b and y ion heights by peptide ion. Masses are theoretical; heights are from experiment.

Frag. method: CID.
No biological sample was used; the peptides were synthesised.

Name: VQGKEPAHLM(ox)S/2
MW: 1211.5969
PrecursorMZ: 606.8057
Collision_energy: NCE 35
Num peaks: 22
228.1343 15 b2
253.0853 8 y2
285.1557 4 b3
355.6952 1 b7^2+
366.1693 8 y3
413.2507 9 b4
424.2247 6 b8^2+
464.7315 4 y8^2+
480.7667 18 b9^2+
493.2422 32 y9^2+
503.2282 19 y4
542.2933 36 b5
554.2844 100 b10^2+
557.2715 43 y10^2+
574.2654 20 y5
671.3181 51 y6
710.3832 7 b7
800.3607 19 y7
847.4421 24 b8
928.4557 5 y8
960.5261 20 b9
985.4772 72 y9

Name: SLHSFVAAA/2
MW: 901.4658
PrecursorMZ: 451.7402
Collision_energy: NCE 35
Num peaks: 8
161.0921 5 y2
232.1292 2 y3
371.6978 3 b7^2+
407.2163 100 b8^2+
408.2242 1 y8^2+
671.3511 8 b6
742.3882 19 b7
813.4254 9 b8

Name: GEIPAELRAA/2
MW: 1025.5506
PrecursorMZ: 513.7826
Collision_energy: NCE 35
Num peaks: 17
187.0713 8 b2
300.1554 28 b3
317.1932 5 y3
364.2085 78 y7^2+
397.2082 1 b4
420.7505 24 y8^2+
430.2773 5 y4
433.7402 3 b8^2+
468.2453 3 b5
469.2587 12 b9^2+
559.3198 3 y5
597.2878 3 b6
630.3569 2 y6
710.3719 4 b7
727.4097 100 y7
840.4938 3 y8
866.4730 4 b8

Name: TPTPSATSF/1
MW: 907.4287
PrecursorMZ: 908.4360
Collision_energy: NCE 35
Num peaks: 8
300.1554 1 b3
484.2402 2 b5
555.2773 7 b6
609.2878 100 y6
656.3250 20 b7
710.3356 23 y7
743.3570 9 b8
807.3883 5 y8

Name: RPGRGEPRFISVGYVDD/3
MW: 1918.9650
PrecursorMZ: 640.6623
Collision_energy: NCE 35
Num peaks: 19
249.0717 20 y2
254.1611 20 b2
327.1775 67 b6^2+
375.7039 13 b7^2+
511.2035 7 y4
527.2887 7 b9^2+
583.8307 20 b10^2+
627.3467 7 b11^2+
634.3195 27 y11^2+
676.8809 13 b12^2+
705.3917 40 b13^2+
786.9233 87 b14^2+
805.4021 13 y14^2+
833.9128 100 y15^2+
836.4575 73 b15^2+
867.4094 20 y8
882.4392 33 y16^2+
893.9710 7 b16^2+
1267.6317 27 y11

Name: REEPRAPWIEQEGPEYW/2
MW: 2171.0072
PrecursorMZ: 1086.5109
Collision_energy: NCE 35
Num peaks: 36
368.1605 4 y2
415.1936 49 b3
511.7620 1 b8^2+
512.2463 2 b4
568.3040 4 b9^2+
594.2559 4 y4
632.8253 14 b10^2+
651.2773 13 y5
668.3475 11 b5
696.8546 18 b11^2+
739.3846 8 b6
761.3759 87 b12^2+
780.3199 3 y6
789.8866 18 b13^2+
830.8914 1 y13^2+
836.4373 3 b7
838.4130 8 b14^2+
879.4177 2 y14^2+
902.9343 99 b15^2+
908.3785 10 y7
943.9390 2 y15^2+
984.4659 26 b16^2+
1008.4603 2 y16^2+
1022.5167 26 b8
1037.4210 3 y8
1135.6007 7 b9
1150.5051 1 y9
1264.6433 26 b10
1392.7019 4 b11
1433.6372 10 y11
1504.6743 15 y12
1521.7445 8 b12
1578.7660 2 b13
1660.7754 2 y13
1757.8282 100 y14
1886.8708 5 y15

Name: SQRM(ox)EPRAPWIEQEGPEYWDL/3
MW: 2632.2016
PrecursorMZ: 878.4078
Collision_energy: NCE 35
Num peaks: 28
433.2082 6 y3
451.2191 3 b7^2+
486.7376 6 b8^2+
535.2640 2 b9^2+
596.2715 5 y4
628.3036 8 b10^2+
648.2770 5 b5
684.8457 53 b11^2+
725.3141 7 y5
745.3298 1 b6
749.3670 39 b12^2+
813.3963 38 b13^2+
822.3668 11 y6
906.4283 31 b15^2+
954.9547 2 b16^2+
972.4680 2 b8
993.4733 7 y16^2+
1008.4309 10 y8
1019.4760 58 b17^2+
1069.5208 2 b9
1101.0077 100 b18^2+
1131.5122 3 y18^2+
1136.4895 9 y9
1194.0474 64 b19^2+
1209.5627 2 y19^2+
1251.5608 17 b20^2+
1265.5321 7 y10
1378.6161 4 y11

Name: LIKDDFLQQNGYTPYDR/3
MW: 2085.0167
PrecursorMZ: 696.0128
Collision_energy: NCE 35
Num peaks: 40
227.1754 4 b2
275.6346 7 y4^2+
290.1459 2 y2
326.1585 6 y5^2+
355.2704 2 b3
407.6901 1 y6^2+
423.2420 1 b7^2+
436.2009 1 y7^2+
453.2092 6 y3
470.2973 4 b4
487.2713 12 b8^2+
493.2223 3 y8^2+
550.2620 100 y4
551.3006 46 b9^2+
557.2516 17 y9^2+
585.3243 9 b5
608.3220 26 b10^2+
621.2809 22 y10^2+
636.8328 18 b11^2+
651.3097 90 y5
677.8229 11 y11^2+
718.3644 19 b12^2+
732.3926 20 b6
751.3572 13 y12^2+
768.8883 28 b13^2+
808.8706 2 y13^2+
814.3730 26 y6
817.4147 4 b14^2+
845.4767 34 b7
866.3841 4 y14^2+
871.3945 42 y7
930.4316 37 y15^2+
956.4598 7 b16^2+
973.5353 25 b8
985.4374 23 y8
1101.5939 5 b9
1113.4960 10 y9
1272.6583 1 b11
1435.7216 2 b12
1536.7693 1 b13

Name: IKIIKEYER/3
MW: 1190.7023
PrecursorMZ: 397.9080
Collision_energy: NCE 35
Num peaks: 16
175.1190 5 y1
242.1863 9 b2
298.7283 6 b5^2+
304.1616 2 y2
355.2704 8 b3
362.6848 19 y5^2+
363.2496 10 b6^2+
419.2269 13 y6^2+
467.2249 9 y3
468.3544 5 b4
475.7689 100 y7^2+
509.3026 1 b8^2+
539.8164 62 y8^2+
596.4494 12 b5
724.3624 7 y5
725.4920 3 b6

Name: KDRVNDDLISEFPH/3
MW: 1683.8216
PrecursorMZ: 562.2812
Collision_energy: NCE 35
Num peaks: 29
244.1292 2 b2
253.1295 20 y2
307.1745 1 b5^2+
364.6879 13 b6^2+
365.1819 9 y6^2+
400.1979 12 y3
421.7240 2 y7^2+
422.2014 38 b7^2+
478.7434 52 b8^2+
479.2375 28 y8^2+
499.2987 3 b4
529.2405 13 y4
535.2855 60 b9^2+
536.7509 2 y9^2+
578.8015 7 b10^2+
613.3416 3 b5
616.2725 100 y5
643.3066 9 y11^2+
716.8570 21 b12^2+
721.3572 10 y12^2+
728.3686 6 b6
729.3566 41 y6
765.3834 11 b13^2+
778.8706 18 y13^2+
842.4407 11 y7
843.3955 12 b7
956.4796 15 b8
957.4677 10 y8
1069.5636 2 b9

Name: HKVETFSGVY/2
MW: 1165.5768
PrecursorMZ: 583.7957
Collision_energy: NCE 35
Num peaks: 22
182.0812 9 y1
266.1612 4 b2
281.1496 7 y2
298.1635 2 b5^2+
338.1711 3 y3
365.2296 5 b3
371.6978 4 b6^2+
415.2138 3 b7^2+
425.2031 6 y4
443.7245 13 b8^2+
493.2587 100 b9^2+
494.2722 12 b4
572.2715 5 y5
595.3198 5 b5
673.3192 5 y6
742.3882 14 b6
802.3618 1 y7
829.4203 11 b7
886.4418 14 b8
901.4302 4 y8
985.5101 14 b9
1029.5251 4 y9

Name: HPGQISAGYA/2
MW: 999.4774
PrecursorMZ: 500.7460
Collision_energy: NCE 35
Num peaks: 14
235.1190 1 b2
253.1183 3 y2
310.1397 2 y3
374.6905 2 b8^2+
381.1768 3 y4
420.1990 2 b4
456.2221 100 b9^2+
468.2089 6 y5
533.2831 4 b5
620.3151 4 b6
691.3522 9 b7
748.3737 12 b8
766.3730 1 y8
911.4370 3 b9

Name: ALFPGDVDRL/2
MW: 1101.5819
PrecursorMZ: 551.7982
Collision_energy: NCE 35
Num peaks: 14
185.1284 6 b2
288.2030 3 y2
332.1969 22 b3
386.2034 46 y7^2+
403.2299 3 y3
429.2496 1 b4
459.7376 100 y8^2+
486.2711 6 b5
502.2984 2 y4
617.3253 2 y5
674.3468 4 y6
700.3665 1 b7
771.3995 92 y7
918.4680 9 y8

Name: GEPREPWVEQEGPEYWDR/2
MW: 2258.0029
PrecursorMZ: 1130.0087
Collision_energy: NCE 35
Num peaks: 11
569.2678 1 b5
639.2885 4 y4
865.3839 1 y6
922.4053 11 y7
951.4683 1 b8
1036.9767 100 y16^2+
1080.5109 5 b9
1179.5065 3 y9
1337.6121 6 b11
1620.7289 3 b14
1690.7496 4 y13